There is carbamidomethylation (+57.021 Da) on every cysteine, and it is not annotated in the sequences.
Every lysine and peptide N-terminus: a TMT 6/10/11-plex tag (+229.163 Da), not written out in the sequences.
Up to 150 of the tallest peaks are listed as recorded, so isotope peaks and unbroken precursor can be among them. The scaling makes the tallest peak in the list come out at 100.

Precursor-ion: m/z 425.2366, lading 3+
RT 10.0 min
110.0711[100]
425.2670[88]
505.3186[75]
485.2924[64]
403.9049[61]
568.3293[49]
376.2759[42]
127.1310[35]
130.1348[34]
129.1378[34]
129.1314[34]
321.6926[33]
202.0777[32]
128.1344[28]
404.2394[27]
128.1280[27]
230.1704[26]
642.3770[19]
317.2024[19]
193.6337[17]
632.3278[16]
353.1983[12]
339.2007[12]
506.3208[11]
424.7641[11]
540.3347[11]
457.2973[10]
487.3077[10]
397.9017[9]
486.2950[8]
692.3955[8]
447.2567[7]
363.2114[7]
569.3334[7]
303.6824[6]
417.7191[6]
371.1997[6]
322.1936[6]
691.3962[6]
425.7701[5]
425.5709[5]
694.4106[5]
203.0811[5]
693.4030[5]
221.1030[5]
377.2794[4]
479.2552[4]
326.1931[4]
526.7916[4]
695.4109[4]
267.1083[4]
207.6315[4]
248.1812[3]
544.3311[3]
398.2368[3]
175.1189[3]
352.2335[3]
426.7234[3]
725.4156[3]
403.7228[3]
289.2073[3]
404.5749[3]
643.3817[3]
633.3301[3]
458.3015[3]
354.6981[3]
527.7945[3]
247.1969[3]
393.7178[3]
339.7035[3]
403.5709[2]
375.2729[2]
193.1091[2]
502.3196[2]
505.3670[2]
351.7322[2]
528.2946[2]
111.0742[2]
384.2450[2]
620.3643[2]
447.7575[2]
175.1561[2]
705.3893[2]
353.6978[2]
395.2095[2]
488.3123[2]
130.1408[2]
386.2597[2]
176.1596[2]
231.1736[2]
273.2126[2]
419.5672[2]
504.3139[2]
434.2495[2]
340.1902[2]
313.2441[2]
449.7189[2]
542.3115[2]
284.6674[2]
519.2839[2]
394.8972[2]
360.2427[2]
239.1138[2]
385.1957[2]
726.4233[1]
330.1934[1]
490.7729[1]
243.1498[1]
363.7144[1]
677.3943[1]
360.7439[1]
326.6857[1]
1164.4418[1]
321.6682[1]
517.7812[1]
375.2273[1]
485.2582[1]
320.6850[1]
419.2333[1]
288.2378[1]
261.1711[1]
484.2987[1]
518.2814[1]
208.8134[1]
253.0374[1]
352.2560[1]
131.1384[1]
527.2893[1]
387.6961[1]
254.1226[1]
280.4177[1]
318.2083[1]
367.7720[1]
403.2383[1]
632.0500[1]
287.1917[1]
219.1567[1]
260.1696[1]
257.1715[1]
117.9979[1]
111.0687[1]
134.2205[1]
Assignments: 376.2759 [y1 +K], 505.3186 [y2 +E], 642.3770 [y3 +H], 321.6926 [y3 2+], 395.2095 [y4 2+ +M(ox)], 479.2552 [y6 2+ +PA], 317.2024 [b1 +S], 485.2924 [b3 +PA], 632.3278 [b4 +M(ox)], 385.1957 [b5 2+ +H], 449.7189 [b6 2+ +E], 487.3077 [y2-H2O], 725.4156 [y4-CH4SO], 363.2114 [y4-CH4SO 2+], 447.2567 [y6-CH4SO 2+], 568.3293 [b4-CH4SO], 705.3893 [b5-CH4SO], 289.2073 [a1], 386.2597 [a2], 457.2973 [a3], 403.9049 [precursor-CH4SO 3+], 419.2333 [precursor-H2O 3+], 239.1138 [internal HE-CO], 267.1083 [internal HE], 110.0711 [immonium H], 230.1704 [intact tag], 127.1310 [tag reporter], 128.1280 [tag reporter], 128.1344 [tag reporter], 129.1314 [tag reporter], 129.1378 [tag reporter], 130.1348 [tag reporter], 130.1408 [tag reporter], 131.1384 [tag reporter], 111.0742 [immonium H isotope], 231.1736 [intact tag isotope], 318.2083 [b1 isotope], 322.1936 [y3 2+ isotope], 363.7144 [y4-CH4SO 2+ isotope], 377.2794 [y1 isotope], 404.2394 [precursor-CH4SO 3+ isotope], 404.5749 [precursor-CH4SO 3+ 2nd isotope], 419.5672 [precursor-H2O 3+ isotope], 447.7575 [y6-CH4SO 2+ isotope], 458.3015 [a3 isotope], 486.2950 [b3 isotope], 488.3123 [y2-H2O isotope], 506.3208 [y2 isotope], 569.3334 [b4-CH4SO isotope], 633.3301 [b4 isotope], 643.3817 [y3 isotope], 726.4233 [y4-CH4SO isotope]
Top hit: SPAM(ox)HEK
P(correct): 0.95
Next best: -
Elemental formula: C49[13C]8H94N12[15N]2O16S | Precursor error: -1.7 ppm | Explained intensity: 69% | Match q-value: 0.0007 | Observed mass: 1272.688 Da | Cleavage: one end was not made by the enzyme

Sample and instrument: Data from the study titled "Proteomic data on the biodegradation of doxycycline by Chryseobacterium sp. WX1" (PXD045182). Sample origin: Chryseobacterium sp. P567. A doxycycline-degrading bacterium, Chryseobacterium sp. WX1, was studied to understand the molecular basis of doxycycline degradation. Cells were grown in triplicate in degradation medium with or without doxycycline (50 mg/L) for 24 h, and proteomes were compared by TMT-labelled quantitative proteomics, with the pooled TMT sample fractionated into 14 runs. The sample: strain: WX1; material: cells; time: 24 h; medium: doxycycline degradation medium. The proteins underwent trypsin digestion. Acquired on Orbitrap Exploris 480 with HCD.